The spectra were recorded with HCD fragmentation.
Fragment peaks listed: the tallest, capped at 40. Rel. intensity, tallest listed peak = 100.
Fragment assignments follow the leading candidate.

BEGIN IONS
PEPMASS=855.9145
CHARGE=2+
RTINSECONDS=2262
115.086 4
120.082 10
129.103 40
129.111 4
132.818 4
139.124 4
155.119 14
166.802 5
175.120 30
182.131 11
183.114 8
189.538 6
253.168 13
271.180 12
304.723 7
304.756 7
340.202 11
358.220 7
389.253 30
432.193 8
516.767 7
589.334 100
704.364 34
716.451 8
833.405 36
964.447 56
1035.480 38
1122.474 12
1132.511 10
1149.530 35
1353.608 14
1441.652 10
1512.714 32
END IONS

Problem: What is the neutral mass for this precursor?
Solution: 1709.814 Da, obtained as 2 × (m/z − 1.00728).

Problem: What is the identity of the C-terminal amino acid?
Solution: Arginine (R).

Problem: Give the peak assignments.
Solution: y(1) +R = 175.12 | y(3) +TL = 389.25 | y(5) +AQ[+0.9840] = 589.33 | y(6) +D = 704.36 | y(7) +E = 833.41 | y(8) +M = 964.45 | y(9) +A = 1035.48 | y(10) +N = 1149.53 | y(12) +GF = 1353.61 | b(3) +KAA = 271.18 | y(10)-NH3 = 1132.51 | b(2)-H2O = 182.13 | b(2)-NH3 = 183.11 | b(3)-H2O = 253.17 | b(4)-H2O = 340.20 | imm F = 120.08

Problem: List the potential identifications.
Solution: KAASGFNAMEDAQ[+0.9840]TLR - secure

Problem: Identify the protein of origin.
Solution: Annexin A4 (ANXA4, P09525), residues 9 to 24.

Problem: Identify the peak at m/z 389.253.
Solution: m/z 389.253 corresponds to y(3), i.e. the last 3 residues (TLR), charge 1+.